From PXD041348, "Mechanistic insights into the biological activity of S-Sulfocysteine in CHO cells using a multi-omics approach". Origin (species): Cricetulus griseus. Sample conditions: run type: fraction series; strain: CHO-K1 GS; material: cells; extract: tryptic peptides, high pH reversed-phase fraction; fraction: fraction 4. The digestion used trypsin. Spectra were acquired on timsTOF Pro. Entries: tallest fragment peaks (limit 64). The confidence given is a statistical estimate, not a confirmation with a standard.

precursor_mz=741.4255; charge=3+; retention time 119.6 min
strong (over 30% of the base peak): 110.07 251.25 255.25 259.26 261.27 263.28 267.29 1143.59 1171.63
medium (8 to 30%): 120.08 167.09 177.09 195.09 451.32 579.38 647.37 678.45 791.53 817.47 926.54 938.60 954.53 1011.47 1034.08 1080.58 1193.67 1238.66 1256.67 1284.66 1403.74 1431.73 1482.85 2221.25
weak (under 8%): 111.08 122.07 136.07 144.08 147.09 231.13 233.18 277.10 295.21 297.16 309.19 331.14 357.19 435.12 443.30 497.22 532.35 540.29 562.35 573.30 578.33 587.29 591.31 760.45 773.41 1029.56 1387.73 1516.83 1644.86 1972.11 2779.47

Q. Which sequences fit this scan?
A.
1. [TMTpro]-VQDLGHGC[Carbamidomethyl]IFLVQK[TMTpro] | confident

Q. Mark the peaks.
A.
110.07: immonium H
111.08: immonium H+i
120.08: immonium F
331.14: int. GC[Carbamidomethyl]I
451.32: y1
562.35: y2-17
579.38: y2
647.37: b3
678.45: y3
760.45: b4
791.53: y4
817.47: b5
938.60: y5
954.53: b6
1256.67: a9
1284.66: b9
1403.74: a10
1431.73: b10